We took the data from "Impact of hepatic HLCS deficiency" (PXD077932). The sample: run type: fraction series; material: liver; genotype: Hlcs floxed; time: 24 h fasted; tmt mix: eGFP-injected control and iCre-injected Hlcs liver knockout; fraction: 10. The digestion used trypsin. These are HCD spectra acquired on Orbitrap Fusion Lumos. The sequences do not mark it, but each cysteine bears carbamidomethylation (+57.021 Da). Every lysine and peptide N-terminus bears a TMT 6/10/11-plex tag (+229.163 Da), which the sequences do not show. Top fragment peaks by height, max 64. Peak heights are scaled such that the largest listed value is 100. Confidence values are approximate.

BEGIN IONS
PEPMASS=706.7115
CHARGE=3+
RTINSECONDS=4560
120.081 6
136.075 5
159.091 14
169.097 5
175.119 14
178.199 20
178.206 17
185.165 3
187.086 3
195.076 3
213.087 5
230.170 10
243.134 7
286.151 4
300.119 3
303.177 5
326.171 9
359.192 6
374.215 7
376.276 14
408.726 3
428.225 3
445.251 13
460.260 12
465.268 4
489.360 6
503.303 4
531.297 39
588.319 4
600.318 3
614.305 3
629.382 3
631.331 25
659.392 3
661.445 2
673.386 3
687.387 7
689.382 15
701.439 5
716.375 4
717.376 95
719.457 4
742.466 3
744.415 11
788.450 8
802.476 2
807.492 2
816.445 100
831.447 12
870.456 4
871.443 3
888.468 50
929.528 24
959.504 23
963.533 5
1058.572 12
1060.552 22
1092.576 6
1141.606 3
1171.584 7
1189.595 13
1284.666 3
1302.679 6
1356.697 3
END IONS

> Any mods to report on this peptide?
None.

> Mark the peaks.
y1 +R (175.119) | y2 +Q (303.177) | y3 +A (374.215) | y4 +A (445.251) | y5 +W (631.331) | y6 +L (744.415) | y7 +S (831.447) | y8 +G (888.468) | y9 +A (959.504) | y10 +T (1060.552) | y11 +E (1189.595) | y12 +L (1302.679) | b2 +TE (460.260) | b3 +A (531.297) | b4 +W (717.376) | b5 +V (816.445) | b6 +L (929.528) | b7 +E (1058.572) | y2-NH3 (286.151) | y4-NH3 (428.225) | y5-NH3 (614.305) | y8-H2O (870.456) | y8-NH3 (871.443) | y11-H2O (1171.584) | y12-H2O (1284.666) | b8-H2O (1141.606) | b11-H2O (1356.697) | a3 (503.303) | a4 (689.382) | a5 (788.450) | internal LE (243.134) | imm. W (159.091) | cleaved tag (230.170)

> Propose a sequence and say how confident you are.
TEAWVLETAGSLWAAQR
Confidence in the match: 99%

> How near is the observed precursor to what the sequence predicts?
Theoretical m/z = 706.7109, thus error = +0.9 ppm.

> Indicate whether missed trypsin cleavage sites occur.
None were missed.

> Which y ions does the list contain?
y1, y2, y3, y4, y5, y6, y7, y8, y9, y10, y11 and y12.

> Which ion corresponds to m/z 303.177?
m/z 303.177 is assigned as y2, that is, the last 2 residues (QR), charge 1+.